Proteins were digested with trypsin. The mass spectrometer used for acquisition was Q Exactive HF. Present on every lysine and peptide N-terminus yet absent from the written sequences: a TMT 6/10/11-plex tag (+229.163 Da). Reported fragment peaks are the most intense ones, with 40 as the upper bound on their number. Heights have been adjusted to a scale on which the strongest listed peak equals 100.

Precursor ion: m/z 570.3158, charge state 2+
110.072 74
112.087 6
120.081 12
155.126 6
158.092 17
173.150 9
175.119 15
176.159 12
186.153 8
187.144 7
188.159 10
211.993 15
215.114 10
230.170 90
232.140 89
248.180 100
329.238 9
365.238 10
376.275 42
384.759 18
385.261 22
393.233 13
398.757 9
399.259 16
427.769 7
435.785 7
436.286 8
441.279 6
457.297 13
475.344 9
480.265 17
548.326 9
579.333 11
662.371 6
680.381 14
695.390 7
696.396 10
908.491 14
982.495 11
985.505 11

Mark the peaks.
112.087 R-NH3 immonium | 158.092 y1-NH3 | 175.119 y1 | 215.114 y2-NH3 | 230.170 whole tag | 232.140 y2 | 365.238 a1 | 393.233 b1 | 480.265 b2 | 579.333 b3 | 662.371 b4-H2O | 680.381 b4 | 908.491 b6

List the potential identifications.
YSVTLDGR, probability 99%

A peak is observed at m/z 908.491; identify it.
You are looking at b6 at m/z 908.491, which corresponds to the first 6 residues (YSVTLD), charge 1+.